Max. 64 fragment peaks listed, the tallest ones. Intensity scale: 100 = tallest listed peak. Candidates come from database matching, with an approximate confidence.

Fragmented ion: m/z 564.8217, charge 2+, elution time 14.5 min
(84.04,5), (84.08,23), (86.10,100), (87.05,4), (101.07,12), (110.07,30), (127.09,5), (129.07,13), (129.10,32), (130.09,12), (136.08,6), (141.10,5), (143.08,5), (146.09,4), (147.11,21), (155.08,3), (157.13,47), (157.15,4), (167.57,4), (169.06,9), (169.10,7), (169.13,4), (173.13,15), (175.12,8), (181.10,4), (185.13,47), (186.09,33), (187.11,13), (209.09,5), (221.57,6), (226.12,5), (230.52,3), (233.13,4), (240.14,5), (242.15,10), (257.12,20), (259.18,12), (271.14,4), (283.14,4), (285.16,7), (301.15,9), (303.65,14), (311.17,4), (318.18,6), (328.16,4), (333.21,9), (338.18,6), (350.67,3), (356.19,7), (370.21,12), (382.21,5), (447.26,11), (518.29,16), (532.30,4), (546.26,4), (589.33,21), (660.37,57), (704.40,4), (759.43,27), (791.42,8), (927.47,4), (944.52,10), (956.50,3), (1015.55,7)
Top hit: IAGQVAAANK(cm)K
Chance of being right: 75%
Alternative assignments: none
Ions assigned:
86.10,immonium L/I
660.37,y6
157.13,a2
185.13,b2
186.09,int GQ
129.10,y1-H2O
759.43,y7
84.08,immonium K-NH3
589.33,y5
147.11,y1
257.12,int AGQ
518.29,y4
129.07,int AG
101.07,immonium Q
370.21,b4
130.09,y1-NH3
447.26,y3
944.52,y9
242.15,b3
333.21,y2
301.15,int NK(cm)
1015.55,y10
356.19,int AGQV
285.16,int GQV
84.04,immonium Q-NH3
143.08,int AA
328.16,int AAAN
87.05,immonium N

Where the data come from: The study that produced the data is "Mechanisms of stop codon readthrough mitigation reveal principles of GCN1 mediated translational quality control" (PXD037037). The study covers Caenorhabditis elegans and Homo sapiens. Protein cleavage by trypsin. Instrument: Q Exactive HF; fragmentation: HCD.